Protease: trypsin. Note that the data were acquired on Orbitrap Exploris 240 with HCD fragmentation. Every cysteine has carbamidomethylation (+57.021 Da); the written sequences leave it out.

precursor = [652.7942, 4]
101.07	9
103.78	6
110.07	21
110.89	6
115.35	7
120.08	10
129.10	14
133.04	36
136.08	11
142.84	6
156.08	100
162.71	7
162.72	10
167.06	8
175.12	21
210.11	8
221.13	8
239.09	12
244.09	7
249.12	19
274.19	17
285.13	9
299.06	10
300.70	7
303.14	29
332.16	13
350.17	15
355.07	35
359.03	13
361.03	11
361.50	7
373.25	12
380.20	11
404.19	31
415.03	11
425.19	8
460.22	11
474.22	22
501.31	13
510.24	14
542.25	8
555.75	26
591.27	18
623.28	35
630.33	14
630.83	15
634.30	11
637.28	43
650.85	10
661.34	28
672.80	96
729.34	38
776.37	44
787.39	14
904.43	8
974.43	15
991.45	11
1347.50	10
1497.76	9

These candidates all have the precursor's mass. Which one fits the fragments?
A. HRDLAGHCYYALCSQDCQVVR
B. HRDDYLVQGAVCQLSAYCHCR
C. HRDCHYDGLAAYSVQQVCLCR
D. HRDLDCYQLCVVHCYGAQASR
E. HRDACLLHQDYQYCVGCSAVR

The answer is A.

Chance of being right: 99%
Matched peaks: 101.07 imm. Q | 110.07 imm. H | 133.04 imm. C(cam) | 136.08 imm. Y | 175.12 y1 | 244.09 internal-QD | 274.19 y2 | 373.25 y3 | 425.19 b10^3+ | 474.22 b8^2+ | 501.31 y4 | 555.75 b9^2+ | 637.28 b10^2+ | 661.34 y5 | 672.80 b11^2+ | 729.34 b12^2+ | 776.37 y6 | 787.39 b7 | 904.43 y7 | 974.43 b16^2+ | 991.45 y8